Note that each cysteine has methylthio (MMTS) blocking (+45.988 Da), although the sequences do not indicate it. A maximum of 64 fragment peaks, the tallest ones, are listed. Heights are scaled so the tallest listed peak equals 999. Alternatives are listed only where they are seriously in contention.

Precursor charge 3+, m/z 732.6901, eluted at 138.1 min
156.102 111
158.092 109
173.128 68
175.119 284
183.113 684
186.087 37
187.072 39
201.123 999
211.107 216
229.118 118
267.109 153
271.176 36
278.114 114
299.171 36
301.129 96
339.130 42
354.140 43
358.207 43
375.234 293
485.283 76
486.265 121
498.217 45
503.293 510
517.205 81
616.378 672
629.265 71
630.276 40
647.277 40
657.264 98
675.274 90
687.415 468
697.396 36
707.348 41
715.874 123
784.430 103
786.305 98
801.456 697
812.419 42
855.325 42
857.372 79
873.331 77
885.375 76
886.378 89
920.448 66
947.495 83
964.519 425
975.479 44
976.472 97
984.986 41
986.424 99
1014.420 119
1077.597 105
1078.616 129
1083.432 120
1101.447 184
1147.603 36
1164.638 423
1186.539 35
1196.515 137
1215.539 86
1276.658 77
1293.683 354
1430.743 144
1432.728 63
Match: EVEGTSYHESLYNALQSLR (99%)
Modifications: none
Calculated monoisotopic mass: 2195.0495 Da
Mass error: -0.5 ppm
Intensity explained: 74%
Protein: Serine-protein kinase ATM (ATM, Q13315)
Protein positions: 2118-2136
Taxon: Homo sapiens
Neutral mass: 2195.048 Da
Peaks accounted for:
156.102 111 ?
158.092 109 y(1)-17
173.128 68 ?
175.119 284 y(1)
183.113 684 ?
186.087 37 int. NA
187.072 39 int. EG
201.123 999 a(2)
211.107 216 b(2)-18
229.118 118 b(2)
267.109 153 int. HE
271.176 36 y(2)-17
278.114 114 int. YN
299.171 36 int. NAL
301.129 96 int. YH
339.130 42 ?
354.140 43 int. HES
358.207 43 y(3)-17
375.234 293 y(3)
485.283 76 y(4)-18
486.265 121 y(4)-17
498.217 45 b(5)-18
503.293 510 y(4)
517.205 81 int. SYHE
616.378 672 y(5)
629.265 71 ?
630.276 40 ?
647.277 40 ?
657.264 98 ?
675.274 90 ?
687.415 468 y(6)
697.396 36 ?
707.348 41 ?
715.874 123 y(12)(2+)
784.430 103 y(7)-17
786.305 98 ?
801.456 697 y(7)
812.419 42 ?
855.325 42 ?
857.372 79 ?
873.331 77 ?
885.375 76 b(8)-18
886.378 89 ?
920.448 66 ?
947.495 83 y(8)-17
964.519 425 y(8)
975.479 44 y(17)-18(2+)
976.472 97 ?
984.986 41 ?
986.424 99 ?
1014.420 119 b(9)-18
1077.597 105 y(9)
1078.616 129 ?
1083.432 120 ?
1101.447 184 b(10)-18
1147.603 36 y(10)-17
1164.638 423 y(10)
1186.539 35 ?
1196.515 137 ?
1215.539 86 ?
1276.658 77 y(11)-17
1293.683 354 y(11)
1430.743 144 y(12)
1432.728 63 ?

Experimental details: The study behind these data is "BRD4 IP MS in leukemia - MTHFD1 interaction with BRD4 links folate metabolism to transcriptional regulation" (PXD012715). The sample comes from Homo sapiens. Sample details: strain: MV4-11; material: nuclear extract of leukemia cells; treatment: anti-BRD4 pull-down; extract: BRD4 immunopurification, on-bead digest. Enzyme used for proteolysis: trypsin. Fragment spectra were generated by HCD and measured on Q Exactive.